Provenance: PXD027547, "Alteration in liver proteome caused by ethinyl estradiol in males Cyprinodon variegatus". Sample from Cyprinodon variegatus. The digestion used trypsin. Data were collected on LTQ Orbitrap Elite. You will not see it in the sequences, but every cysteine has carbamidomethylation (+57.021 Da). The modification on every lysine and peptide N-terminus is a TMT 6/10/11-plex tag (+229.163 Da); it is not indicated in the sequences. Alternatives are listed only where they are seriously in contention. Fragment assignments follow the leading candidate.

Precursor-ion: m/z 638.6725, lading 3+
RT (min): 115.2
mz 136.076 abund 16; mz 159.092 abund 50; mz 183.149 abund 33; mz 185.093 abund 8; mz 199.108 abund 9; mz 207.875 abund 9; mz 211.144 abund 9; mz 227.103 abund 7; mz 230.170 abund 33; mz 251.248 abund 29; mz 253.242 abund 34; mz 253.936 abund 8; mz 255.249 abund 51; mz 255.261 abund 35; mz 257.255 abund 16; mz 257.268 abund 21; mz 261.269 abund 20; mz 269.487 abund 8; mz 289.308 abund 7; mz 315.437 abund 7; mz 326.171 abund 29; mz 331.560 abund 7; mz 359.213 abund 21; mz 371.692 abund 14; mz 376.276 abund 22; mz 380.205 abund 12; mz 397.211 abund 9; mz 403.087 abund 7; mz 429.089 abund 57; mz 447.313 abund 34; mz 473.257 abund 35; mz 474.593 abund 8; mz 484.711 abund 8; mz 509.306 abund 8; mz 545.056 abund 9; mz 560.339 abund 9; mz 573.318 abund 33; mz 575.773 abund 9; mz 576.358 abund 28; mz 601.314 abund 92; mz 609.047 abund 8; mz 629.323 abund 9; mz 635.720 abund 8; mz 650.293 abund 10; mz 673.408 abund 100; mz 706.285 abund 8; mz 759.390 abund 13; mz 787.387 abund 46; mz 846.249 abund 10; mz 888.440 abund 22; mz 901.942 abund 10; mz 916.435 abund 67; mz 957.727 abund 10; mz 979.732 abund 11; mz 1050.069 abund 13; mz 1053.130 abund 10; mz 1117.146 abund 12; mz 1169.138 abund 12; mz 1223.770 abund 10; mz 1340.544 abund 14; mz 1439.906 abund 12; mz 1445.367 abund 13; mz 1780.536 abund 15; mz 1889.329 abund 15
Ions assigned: 673.408 -> y4, 601.314 -> b3, 916.435 -> b5, 159.092 -> imm(W), 787.387 -> b4, 473.257 -> b2, 447.313 -> y2, 573.318 -> a3, 183.149 -> PI-CO internal, 230.170 -> intact tag, 326.171 -> PID internal, 576.358 -> y3, 376.276 -> y1, 888.440 -> a5, 359.213 -> b1, 199.108 -> EP-CO internal, 211.144 -> PI internal, 227.103 -> EP internal
Candidate peptides:
#1 ENQWEPIDPEAK, probability 99%
Monoisotopic mass: 1912.9936 Da | Error: +1.1 ppm | Intensity explained: 51% | Measured neutral mass: 1912.996 Da | Order not shown by the fragments: P6-D8